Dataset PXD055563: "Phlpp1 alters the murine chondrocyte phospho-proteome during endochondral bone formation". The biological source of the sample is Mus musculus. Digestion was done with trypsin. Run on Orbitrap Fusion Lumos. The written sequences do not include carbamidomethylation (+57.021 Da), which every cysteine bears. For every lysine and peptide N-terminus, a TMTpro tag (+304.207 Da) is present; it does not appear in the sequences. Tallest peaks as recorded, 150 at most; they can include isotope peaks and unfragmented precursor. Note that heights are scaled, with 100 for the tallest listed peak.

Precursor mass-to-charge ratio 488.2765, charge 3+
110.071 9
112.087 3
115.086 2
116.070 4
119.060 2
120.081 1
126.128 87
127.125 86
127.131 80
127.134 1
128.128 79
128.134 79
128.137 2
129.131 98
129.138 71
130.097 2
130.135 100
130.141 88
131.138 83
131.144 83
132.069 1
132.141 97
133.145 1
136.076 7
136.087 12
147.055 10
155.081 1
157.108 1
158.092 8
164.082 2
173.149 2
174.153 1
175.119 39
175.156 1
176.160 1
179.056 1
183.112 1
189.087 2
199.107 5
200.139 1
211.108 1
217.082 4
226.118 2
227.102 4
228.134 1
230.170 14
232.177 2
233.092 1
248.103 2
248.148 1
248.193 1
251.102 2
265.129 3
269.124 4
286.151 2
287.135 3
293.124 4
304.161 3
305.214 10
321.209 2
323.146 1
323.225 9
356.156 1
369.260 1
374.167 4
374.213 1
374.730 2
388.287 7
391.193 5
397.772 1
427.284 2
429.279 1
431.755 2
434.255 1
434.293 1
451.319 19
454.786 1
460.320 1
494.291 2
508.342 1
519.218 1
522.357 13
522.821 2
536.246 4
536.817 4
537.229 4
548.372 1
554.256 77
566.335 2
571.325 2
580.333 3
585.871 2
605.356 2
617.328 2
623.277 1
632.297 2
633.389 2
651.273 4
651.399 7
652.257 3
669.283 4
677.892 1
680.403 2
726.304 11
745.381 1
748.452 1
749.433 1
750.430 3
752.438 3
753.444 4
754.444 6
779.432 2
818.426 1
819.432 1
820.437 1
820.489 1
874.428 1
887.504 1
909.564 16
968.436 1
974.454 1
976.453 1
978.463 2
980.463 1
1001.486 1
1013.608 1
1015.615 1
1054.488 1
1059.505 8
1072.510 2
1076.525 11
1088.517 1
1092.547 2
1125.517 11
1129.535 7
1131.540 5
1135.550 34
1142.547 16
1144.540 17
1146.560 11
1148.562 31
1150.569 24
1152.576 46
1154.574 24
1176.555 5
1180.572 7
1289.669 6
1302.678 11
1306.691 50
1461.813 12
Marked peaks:
Imm-R-NH3 112.087
reporter 126.128
reporter 127.125
reporter 127.131
reporter 127.134
reporter 128.128
reporter 128.134
reporter 128.137
reporter 129.131
reporter 129.138
reporter 130.135
reporter 130.141
reporter 131.138
reporter 131.144
reporter 132.141
reporter 133.145
Imm-Y 136.076
y_1-H2O 157.108
y_1-NH3 158.092
y_1 175.119
y_2-H2O 286.151
y_2-NH3 287.135
y_2 304.161
intact tag 305.214
b_1++ 369.260
y_3-NH3 374.167
y_3 391.193
b_2++ 397.772
y_4-H2O 536.246
b_4++ 536.817
y_4-NH3 537.229
y_4 554.256
b_5-H2O++ 571.325
b_5++ 580.333
y_5-H2O 651.273
y_5-NH3 652.257
y_5 669.283
y_6 726.304
b_3 909.564
ID: KGN(+0.98)YSER, probability 99%
Chemical formula: C51[13C]14H105N13[15N]4O20
Matched intensity: 68%
Cleavages seen: 6 of 6
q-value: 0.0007
Measured neutral mass: 1461.808 Da